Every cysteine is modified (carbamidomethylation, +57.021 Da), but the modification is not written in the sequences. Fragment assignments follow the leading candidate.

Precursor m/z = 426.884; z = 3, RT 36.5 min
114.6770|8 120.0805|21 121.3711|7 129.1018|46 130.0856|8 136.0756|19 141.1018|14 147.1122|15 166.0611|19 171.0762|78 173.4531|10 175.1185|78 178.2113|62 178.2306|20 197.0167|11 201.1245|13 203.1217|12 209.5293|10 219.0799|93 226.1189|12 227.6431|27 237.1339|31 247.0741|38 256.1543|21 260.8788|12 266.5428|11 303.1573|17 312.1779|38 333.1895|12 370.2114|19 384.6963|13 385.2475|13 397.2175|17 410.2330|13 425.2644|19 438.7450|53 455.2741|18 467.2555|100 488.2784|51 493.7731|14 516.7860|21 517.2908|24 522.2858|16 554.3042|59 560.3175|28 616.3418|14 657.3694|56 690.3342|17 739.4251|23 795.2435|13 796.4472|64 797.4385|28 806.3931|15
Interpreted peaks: [(175.1185, "y1"), (312.1779, "y2"), (425.2644, "y3"), (554.3042, "y4"), (796.4472, "y5"), (467.2555, "y6++"), (516.7860, "y7++"), (247.0741, "b2"), (219.0799, "a2"), (517.2908, "y7++ 13C")]
Sequences that fit:
#1 DMVHK(gg)ELHR | 99%
Matched intensity: 36%
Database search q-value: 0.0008
Species: Homo sapiens
Neutral mass: 1277.630 Da
Order not shown by the fragments: D1-M2

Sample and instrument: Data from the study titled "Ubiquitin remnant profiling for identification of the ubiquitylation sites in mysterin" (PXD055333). Material from Homo sapiens was analysed. Sample conditions: strain: HEK293T; material: cells; genotype: mysterin wild type overexpression; extract: K-ε-GG ubiquitin remnant peptide enrichment. The peptides come from proteins digested with trypsin. The measurements used Orbitrap Fusion Lumos as the mass spectrometer and HCD for fragmentation.